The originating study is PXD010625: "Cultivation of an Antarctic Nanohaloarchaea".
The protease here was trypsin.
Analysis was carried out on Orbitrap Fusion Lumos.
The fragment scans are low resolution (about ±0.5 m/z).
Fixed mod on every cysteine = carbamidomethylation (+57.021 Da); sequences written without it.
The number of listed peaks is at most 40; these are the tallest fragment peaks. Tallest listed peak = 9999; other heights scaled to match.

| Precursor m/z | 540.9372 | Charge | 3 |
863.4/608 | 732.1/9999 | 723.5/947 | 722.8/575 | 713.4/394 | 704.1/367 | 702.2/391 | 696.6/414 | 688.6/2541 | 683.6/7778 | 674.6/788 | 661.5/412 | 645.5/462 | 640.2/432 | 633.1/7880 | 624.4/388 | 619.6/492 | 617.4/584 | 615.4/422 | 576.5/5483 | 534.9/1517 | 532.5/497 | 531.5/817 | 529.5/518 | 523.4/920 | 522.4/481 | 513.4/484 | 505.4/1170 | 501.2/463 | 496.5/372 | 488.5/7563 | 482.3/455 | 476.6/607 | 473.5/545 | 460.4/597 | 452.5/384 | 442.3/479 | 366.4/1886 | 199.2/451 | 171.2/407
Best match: GTPTLAAYDVGDRER
Probability correct: 0.99
Could also be: -
Formula: C68H109N21O25; Calculated mass: 1619.7903 Da; Precursor error: -0.4 ppm; Share of listed intensity explained: 73%; Backbone bonds with an ion: 7 of 14; Order not shown by the fragments: G1-T2, Y8-D9, V10-D12, R13-R15
Peak labels:
ion	m/z
y6++	366.4
y3+	460.4
y13+++	488.5
y8++	505.4
b6-H2O+	523.4
p-H2O+++	534.9
y10++	576.5
y11++	633.1
y12++	683.6
y6-H2O+	713.4
y13++	732.1